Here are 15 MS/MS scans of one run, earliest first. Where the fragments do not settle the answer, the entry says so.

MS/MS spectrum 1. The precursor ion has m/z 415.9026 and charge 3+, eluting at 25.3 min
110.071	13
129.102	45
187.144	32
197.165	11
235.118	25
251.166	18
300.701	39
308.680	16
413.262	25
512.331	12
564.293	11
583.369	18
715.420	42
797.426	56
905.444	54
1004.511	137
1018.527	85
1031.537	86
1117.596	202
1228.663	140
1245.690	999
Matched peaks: {"y5 2+": 300.701, "y6 +D": 715.420, "y9 +SSD": 1004.511, "y10 +L": 1117.596, "y3-NH3": 413.262, "y4-NH3": 512.331, "y5-NH3": 583.369, "precursor": 1245.690}
Possible identities:
* KLSSDDAVRRV [90%]
Chemical formula: C51H92N18O18
Precursor error: +1.8 ppm
From protein: TRAF3-interacting protein 1 (TRAF3IP1, Q8TDR0)
Order not fixed by the main ion series: S3-D5, A7-V11

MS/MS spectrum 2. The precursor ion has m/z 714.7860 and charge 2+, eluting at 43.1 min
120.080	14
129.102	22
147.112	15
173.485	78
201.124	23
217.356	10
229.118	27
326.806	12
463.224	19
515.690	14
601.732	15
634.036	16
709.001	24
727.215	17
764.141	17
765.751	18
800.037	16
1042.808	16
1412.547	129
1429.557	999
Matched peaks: none
Possible identities: unidentified

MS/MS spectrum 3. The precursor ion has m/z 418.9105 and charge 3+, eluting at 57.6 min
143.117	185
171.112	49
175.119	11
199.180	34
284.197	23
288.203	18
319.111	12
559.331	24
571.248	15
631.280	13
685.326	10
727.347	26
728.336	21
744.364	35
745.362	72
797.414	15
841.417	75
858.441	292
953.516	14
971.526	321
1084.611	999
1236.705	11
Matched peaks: {"y2 +RL": 288.203, "y4 +RD": 559.331, "y7 +PSD": 858.441, "y8 +L": 971.526, "y9 +L": 1084.611, "b2 +GI": 171.112, "b3 +L": 284.197, "y6-NH3": 744.364, "y7-NH3": 841.417, "y8-H2O": 953.516, "a2": 143.117, "internal PSDRD": 571.248, "internal PSDRDR": 727.347}
Possible identities:
* GILLPSDRDRL [98%]
Chemical formula: C54H95N17O17
Precursor error: +0.4 ppm
From protein: Protein OS-9 (OS9, Q13438)
Order not fixed by the main ion series: G1-I2, P5-D7, R8-D9, R10-L11

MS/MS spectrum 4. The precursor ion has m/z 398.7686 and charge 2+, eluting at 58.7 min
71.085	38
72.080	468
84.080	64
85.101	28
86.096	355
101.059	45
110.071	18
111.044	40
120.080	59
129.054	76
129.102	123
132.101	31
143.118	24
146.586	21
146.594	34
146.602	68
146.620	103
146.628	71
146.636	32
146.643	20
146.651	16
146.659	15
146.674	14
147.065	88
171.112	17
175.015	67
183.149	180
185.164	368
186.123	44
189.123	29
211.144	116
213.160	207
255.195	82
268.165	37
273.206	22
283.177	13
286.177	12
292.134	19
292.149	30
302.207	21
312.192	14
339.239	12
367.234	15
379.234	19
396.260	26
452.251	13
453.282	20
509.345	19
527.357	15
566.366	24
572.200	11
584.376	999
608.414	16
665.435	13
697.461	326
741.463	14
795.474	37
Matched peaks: {"y1 +L": 132.101, "y2 +G": 189.123, "y3 +L": 302.207, "y5 +KP": 527.357, "y6 +G": 584.376, "y7 +L": 697.461, "b2 +VL": 213.160, "b6": 608.414, "b7 +G": 665.435, "y2-H2O": 171.112, "a2": 185.164, "internal PL-CO": 183.149, "internal GK": 186.123, "internal PL": 211.144, "internal PLG": 268.165, "internal GKP": 283.177, "internal KPL": 339.239, "internal LGKP": 396.260, "imm(V)": 72.080, "imm(K-NH3)": 84.080, "imm(L/I)": 86.096}
Possible identities:
* VLGKPLGL [95%]
Chemical formula: C38H69N9O9
Precursor error: +1.0 ppm
From protein: Probable ATP-dependent RNA helicase DDX49 (DDX49, Q9Y6V7)
Order not fixed by the main ion series: K4-P5

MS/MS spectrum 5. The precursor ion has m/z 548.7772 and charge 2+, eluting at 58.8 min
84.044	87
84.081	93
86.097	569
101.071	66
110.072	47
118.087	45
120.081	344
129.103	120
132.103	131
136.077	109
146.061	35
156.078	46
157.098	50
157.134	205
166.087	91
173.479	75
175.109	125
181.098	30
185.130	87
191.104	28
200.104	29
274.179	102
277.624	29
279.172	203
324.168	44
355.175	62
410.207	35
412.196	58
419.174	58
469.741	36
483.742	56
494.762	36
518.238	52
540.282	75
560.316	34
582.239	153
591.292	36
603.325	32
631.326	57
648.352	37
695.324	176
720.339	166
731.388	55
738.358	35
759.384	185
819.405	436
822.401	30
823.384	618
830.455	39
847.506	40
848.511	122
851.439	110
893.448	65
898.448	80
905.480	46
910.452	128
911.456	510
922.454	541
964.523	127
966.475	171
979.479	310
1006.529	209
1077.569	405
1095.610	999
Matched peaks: {"y1 +V": 118.087, "y2 +G": 175.109, "y3 +V": 274.179, "b3 +RM(+15.99)D": 419.174, "b4 +Y": 582.239, "b5 +L": 695.324, "b6 +Q": 823.384, "b6 2+": 412.196, "b7 +V": 922.454, "b8 +G": 979.479, "y2-H2O": 157.098, "b3-CH4SO": 355.175, "b4-CH4SO": 518.238, "b5-CH4SO": 631.326, "b6-CH4SO": 759.384, "imm(Q-NH3)": 84.044, "imm(L/I)": 86.097, "imm(Q)": 101.071, "imm(Y)": 136.077}
Possible identities:
* RM(+15.99)DYLQVGV [98%]
Chemical formula: C47H77N13O15S
Precursor error: +1.4 ppm
From protein: BBSome complex member BBS7 (BBS7, Q8IWZ6)
Order not fixed by the main ion series: R1-D3

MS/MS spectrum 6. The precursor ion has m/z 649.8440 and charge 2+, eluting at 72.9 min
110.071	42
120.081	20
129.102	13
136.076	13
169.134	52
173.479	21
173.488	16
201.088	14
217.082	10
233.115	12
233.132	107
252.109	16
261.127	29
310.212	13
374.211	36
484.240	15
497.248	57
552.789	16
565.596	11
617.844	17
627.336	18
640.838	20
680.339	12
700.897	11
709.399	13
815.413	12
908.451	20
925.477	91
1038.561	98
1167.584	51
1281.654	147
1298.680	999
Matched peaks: {"y4": 497.248, "y6 +LV": 709.399, "y8 +SE": 925.477, "y9 +I": 1038.561, "b2 +M(+15.99)I": 261.127, "b3 +I": 374.211, "b10": 1167.584, "y8-NH3": 908.451, "b3-CH4SO": 310.212, "a2": 233.132, "precursor-CH4SO 2+": 617.844, "precursor-H2O 2+": 640.838, "precursor": 1298.680, "imm(H)": 110.071}
Possible identities:
* M(+15.99)IISELVHNNL [95%]
Chemical formula: C56H95N15O18S
Precursor error: +2.6 ppm
Order not fixed by the main ion series: M1-I2, S4-E5, L6-V7, H8-N10

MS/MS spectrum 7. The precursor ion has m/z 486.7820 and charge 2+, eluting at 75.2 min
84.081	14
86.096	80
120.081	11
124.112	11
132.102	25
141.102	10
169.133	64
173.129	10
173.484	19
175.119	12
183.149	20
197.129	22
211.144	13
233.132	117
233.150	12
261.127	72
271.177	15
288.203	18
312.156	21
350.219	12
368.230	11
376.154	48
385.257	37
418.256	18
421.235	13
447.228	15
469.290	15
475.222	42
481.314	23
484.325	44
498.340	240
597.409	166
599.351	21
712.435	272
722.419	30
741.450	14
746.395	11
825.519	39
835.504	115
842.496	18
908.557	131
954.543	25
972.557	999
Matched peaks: {"y1 +L": 132.102, "y2 +R": 288.203, "y4 +PI": 498.340, "y5 +V": 597.409, "y6 +D": 712.435, "y7 +L": 825.519, "b2 +M(+15.99)L": 261.127, "b3 +D": 376.154, "b4 +V": 475.222, "b7 2+ +PIR": 421.235, "y2-NH3": 271.177, "y4-NH3": 481.314, "b2-CH4SO": 197.129, "b3-CH4SO": 312.156, "a2": 233.132, "a4": 447.228, "precursor": 972.557, "internal PI-CO": 183.149, "internal PI": 211.144, "imm(L/I)": 86.096}
Possible identities:
* M(+15.99)LDVPIRL [98%]
Chemical formula: C43H77N11O12S
Precursor error: +2.1 ppm
From protein: Ras GTPase-activating protein nGAP (RASAL2, Q9UJF2)
Order not fixed by the main ion series: P5-I6

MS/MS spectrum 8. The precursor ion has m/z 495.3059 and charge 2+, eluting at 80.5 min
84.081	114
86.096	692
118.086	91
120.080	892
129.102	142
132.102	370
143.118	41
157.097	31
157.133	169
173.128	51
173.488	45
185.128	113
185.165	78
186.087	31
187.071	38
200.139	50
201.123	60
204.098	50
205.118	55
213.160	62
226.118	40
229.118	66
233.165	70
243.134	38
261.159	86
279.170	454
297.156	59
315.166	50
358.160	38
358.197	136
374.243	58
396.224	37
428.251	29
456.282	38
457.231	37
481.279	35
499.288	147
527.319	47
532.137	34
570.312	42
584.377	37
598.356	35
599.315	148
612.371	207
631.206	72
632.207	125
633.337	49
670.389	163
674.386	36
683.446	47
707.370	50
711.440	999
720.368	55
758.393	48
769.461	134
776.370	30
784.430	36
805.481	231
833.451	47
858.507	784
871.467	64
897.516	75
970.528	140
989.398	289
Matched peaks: {"y1 +L": 132.102, "y2 +F": 279.170, "y7": 805.481, "b2 +LA": 185.128, "b4 +KD": 428.251, "b5 +A": 499.288, "b6 +L": 612.371, "b7 +V": 711.440, "b8 +F": 858.507, "y2-H2O": 261.159, "b5-H2O": 481.279, "a2": 157.133, "a6": 584.377, "a7": 683.446, "internal LV-CO": 185.165, "internal DA": 187.071, "internal AK": 200.139, "internal LV": 213.160, "internal AKD": 315.166, "imm(K-NH3)": 84.081, "imm(L/I)": 86.096, "imm(F)": 120.080}
Possible identities:
* LAKDALVFL [95%]
Chemical formula: C48H80N10O12
Precursor error: +1.5 ppm
From protein: Muscle, skeletal receptor tyrosine-protein kinase (MUSK, O15146)
Order not fixed by the main ion series: L1-A2, K3-D4

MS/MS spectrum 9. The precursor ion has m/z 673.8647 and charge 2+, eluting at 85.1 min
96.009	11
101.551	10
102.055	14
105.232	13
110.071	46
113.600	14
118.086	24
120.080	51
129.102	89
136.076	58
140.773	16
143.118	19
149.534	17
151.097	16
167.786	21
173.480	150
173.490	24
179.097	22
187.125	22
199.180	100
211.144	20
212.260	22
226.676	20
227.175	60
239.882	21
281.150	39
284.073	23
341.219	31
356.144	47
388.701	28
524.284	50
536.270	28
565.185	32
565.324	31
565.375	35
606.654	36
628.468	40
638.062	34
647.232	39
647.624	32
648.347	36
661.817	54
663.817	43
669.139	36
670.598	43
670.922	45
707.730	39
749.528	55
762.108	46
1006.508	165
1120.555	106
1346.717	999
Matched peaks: {"y1 +V": 118.086, "y2 +Y": 281.150, "y8": 1006.508, "y9 +N": 1120.555, "b2 +IL": 227.175, "b3 +N": 341.219, "a2": 199.180, "precursor": 1346.717, "imm(E)": 102.055, "imm(Y)": 136.076}
Possible identities:
* ILNPEEIEKYV [75%]

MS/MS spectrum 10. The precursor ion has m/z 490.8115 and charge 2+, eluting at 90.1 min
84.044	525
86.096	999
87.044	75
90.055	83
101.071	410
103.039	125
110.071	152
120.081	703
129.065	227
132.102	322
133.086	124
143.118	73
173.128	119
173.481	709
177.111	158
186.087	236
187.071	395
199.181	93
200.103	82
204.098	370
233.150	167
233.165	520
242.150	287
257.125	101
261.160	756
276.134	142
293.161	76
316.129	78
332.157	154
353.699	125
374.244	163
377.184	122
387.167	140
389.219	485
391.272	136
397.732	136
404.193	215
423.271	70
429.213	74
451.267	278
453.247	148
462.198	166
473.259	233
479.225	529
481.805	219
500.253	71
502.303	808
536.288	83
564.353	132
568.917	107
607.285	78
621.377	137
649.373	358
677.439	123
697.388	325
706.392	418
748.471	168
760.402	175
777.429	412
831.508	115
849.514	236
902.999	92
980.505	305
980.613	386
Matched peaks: {"y1 +L": 132.102, "y2 +T": 233.150, "b4": 451.267, "b5 +I": 564.353, "b6 +I": 677.439, "b7 +A": 748.471, "b8 +T": 849.514, "b8-H2O": 831.508, "a2": 173.128, "a4": 423.271, "precursor-H2O 2+": 481.805, "precursor": 980.613, "imm(L/I)": 86.096, "imm(H)": 110.071}
Possible identities:
* SIIHIIATL [85%]
Chemical formula: C46H81N11O12
Precursor error: +1.9 ppm
From protein: SID1 transmembrane family member 2 (SIDT2, Q8NBJ9)
Order not fixed by the main ion series: S1-H4

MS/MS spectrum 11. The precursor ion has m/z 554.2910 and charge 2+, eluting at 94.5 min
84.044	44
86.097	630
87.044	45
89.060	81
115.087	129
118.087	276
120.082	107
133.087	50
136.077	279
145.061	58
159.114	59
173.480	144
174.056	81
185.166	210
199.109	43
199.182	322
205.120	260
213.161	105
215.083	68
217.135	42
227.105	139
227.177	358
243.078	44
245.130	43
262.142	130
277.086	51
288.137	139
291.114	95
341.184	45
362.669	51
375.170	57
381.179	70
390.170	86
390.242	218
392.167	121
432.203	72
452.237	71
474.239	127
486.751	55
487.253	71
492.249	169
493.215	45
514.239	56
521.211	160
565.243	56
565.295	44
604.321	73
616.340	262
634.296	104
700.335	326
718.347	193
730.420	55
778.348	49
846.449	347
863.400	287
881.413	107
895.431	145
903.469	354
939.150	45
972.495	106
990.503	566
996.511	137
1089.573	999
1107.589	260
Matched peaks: {"y1 +V": 118.087, "y2 +S": 205.120, "y3 +G": 262.142, "y8": 895.431, "b2 +VL": 213.161, "b5 +PFM(+15.99)": 604.321, "b7 +EI": 846.449, "b8 +G": 903.469, "b9 +S": 990.503, "b9-H2O": 972.495, "a2": 185.166, "precursor": 1107.589, "internal M(+15.99)EI": 390.170, "internal PFM(+15.99)": 392.167, "internal PFM(+15.99)E": 521.211, "internal PFM(+15.99)EI": 634.296, "imm(E-H2O)": 84.044, "imm(L/I)": 86.097, "imm(F)": 120.082}
Possible identities:
* VLPFM(+15.99)EIGSV [80%]

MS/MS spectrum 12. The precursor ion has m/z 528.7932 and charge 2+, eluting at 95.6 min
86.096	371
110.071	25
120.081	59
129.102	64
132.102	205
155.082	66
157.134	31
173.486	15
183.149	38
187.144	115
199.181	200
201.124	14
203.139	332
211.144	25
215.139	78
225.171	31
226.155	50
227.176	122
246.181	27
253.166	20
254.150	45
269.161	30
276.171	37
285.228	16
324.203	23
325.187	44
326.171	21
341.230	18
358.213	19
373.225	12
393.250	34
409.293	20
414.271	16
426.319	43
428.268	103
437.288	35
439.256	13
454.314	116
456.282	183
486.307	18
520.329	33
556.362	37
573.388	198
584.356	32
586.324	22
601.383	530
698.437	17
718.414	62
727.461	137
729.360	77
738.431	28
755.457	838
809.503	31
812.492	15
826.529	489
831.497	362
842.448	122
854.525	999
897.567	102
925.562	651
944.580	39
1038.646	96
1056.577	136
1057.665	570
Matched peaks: none
Possible identities: no peptide assigned
Part of the spectrum fits: RLALFPGVAL [z=2] - y1 132.102, y2 203.139, b3 341.230, b4 454.314, y5 456.282, b5 601.383, b6 698.437, b7 755.457, b8 854.525, b9 925.562

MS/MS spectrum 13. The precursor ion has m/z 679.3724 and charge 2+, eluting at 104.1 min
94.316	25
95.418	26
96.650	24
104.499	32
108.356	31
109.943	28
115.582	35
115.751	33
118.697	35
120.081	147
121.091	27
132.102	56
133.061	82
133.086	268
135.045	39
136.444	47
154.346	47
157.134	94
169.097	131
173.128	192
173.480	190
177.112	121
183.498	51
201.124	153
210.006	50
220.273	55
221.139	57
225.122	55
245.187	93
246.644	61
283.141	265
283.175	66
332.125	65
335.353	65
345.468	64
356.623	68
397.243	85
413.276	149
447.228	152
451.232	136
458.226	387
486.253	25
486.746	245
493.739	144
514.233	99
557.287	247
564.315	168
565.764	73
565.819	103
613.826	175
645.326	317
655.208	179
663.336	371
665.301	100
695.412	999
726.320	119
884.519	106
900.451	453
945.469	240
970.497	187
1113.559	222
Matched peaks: {"y1 +L": 132.102, "y2 +L": 245.187, "y4 +PA": 413.276, "y7 +PAN": 695.412, "b2 +TV": 201.124, "b6": 663.336, "b9 +PAN": 945.469, "b11 +PA": 1113.559, "b6-H2O": 645.326, "a2": 173.128, "internal PAN": 283.141, "internal PANPA": 451.232, "internal PANPAL": 564.315, "imm(F)": 120.081}
Possible identities:
* TVFDSIPANPALL [90%]
Chemical formula: C63H100N14O19
Precursor error: +1.0 ppm
From protein: Plakophilin-2 (PKP2, Q99959)
Order not fixed by the main ion series: T1-V2, F3-I6, P7-N9, P10-A11

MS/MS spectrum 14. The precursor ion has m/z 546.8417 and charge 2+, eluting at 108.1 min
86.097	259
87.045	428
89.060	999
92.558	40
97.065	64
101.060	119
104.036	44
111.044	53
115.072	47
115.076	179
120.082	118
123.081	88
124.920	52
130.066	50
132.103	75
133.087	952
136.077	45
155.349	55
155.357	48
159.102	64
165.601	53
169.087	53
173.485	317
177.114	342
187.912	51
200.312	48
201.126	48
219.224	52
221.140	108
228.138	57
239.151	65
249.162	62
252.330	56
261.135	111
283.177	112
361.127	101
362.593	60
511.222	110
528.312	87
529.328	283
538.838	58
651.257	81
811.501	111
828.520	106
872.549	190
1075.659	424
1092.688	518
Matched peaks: none
Possible identities: not identified

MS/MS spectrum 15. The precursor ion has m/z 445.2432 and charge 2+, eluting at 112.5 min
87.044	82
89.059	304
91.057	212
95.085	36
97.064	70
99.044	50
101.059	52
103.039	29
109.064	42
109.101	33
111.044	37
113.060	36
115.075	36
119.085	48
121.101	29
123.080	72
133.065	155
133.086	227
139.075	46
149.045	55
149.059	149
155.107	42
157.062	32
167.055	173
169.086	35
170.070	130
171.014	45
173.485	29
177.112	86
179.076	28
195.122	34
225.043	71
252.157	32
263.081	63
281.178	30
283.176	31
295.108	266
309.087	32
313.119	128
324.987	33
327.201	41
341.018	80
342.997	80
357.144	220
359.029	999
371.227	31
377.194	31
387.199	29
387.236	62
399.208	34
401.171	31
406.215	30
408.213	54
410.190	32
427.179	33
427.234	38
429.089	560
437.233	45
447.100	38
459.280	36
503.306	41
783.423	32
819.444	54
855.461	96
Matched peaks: none
Possible identities: unassigned

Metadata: The sample material stems from Homo sapiens. Conditions of this sample: run type: fraction series; strain: SK-N-MC expressing HLA-A*02:01; material: cells; health: Ewing sarcoma; treatment: untreated; extract: HLA class I peptides (bb7.2 immunoprecipitation); fraction: 2. No protease digestion was performed before the peptides were measured. MS instrument: Orbitrap Fusion.